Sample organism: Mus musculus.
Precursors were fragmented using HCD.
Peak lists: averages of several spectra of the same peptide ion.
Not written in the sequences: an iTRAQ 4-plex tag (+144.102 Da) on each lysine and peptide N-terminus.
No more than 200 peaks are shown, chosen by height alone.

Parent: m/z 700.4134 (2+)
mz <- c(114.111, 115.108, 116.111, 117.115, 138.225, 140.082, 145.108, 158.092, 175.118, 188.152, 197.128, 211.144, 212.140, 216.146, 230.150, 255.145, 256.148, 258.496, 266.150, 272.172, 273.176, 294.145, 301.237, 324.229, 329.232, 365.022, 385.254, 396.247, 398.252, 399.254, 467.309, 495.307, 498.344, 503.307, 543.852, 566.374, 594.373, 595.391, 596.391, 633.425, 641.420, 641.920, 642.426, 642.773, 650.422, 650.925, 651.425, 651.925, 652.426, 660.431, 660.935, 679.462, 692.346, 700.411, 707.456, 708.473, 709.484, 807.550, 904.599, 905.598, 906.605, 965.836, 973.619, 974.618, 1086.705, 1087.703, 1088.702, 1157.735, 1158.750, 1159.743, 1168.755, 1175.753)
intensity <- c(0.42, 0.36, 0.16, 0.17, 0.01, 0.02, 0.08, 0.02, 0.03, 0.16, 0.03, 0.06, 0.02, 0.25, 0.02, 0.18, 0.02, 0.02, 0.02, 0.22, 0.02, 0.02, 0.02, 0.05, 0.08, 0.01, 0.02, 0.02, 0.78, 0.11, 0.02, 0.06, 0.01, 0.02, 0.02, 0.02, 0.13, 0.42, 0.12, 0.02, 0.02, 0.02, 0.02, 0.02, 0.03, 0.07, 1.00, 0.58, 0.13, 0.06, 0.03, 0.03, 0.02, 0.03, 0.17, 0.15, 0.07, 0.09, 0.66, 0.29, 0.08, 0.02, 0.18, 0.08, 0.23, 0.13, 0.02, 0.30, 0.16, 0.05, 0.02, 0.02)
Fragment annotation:
175.12,y1+ +R
272.17,y2+ +P
385.25,y3+ +I
498.34,y4+ +I
595.39,y5+ +P
708.47,y6+ +I
807.55,y7+ +V
904.60,y8+ +P
216.15,b1+ +A
329.23,b2+ +L
692.35,b5+ +S(ph)PV
158.09,y1-NH3+
255.15,y2-NH3+
973.62,y9-H3PO4+
1086.71,y10-H3PO4+
543.85,y10-H3PO4++
398.25,b3-H3PO4+
495.31,b4-H3PO4+
594.37,b5-H3PO4+
707.46,b6-H3PO4+
188.15,a1+
301.24,a2+
651.43,parent-H3PO4++
700.41,parent++
197.13,int(PV)
211.14,int(IP)
324.23,int(IPI)
633.43,int(PVIPII)
145.11,tag ion
114.11,reporter
115.11,reporter
116.11,reporter
117.12,reporter
256.15,y2-NH3+ M+1
273.18,y2+ M+1
399.25,b3-H3PO4+ M+1
596.39,y5+ M+1
651.93,parent-H3PO4++ M+1
652.43,parent-H3PO4++ M+2
709.48,y6+ M+1
905.60,y8+ M+1
906.61,y8+ M+2
974.62,y9-H3PO4+ M+1
1087.70,y10-H3PO4+ M+1
1088.70,y10-H3PO4+ M+2
Putative IDs: {"ALS(ph)PVIPIIPR": "almost certain"}
Modifications: phosphorylation on S3
Intensity explained: 88%
From protein: Histone-lysine N-methyltransferase 2D (Kmt2d, Q6PDK2)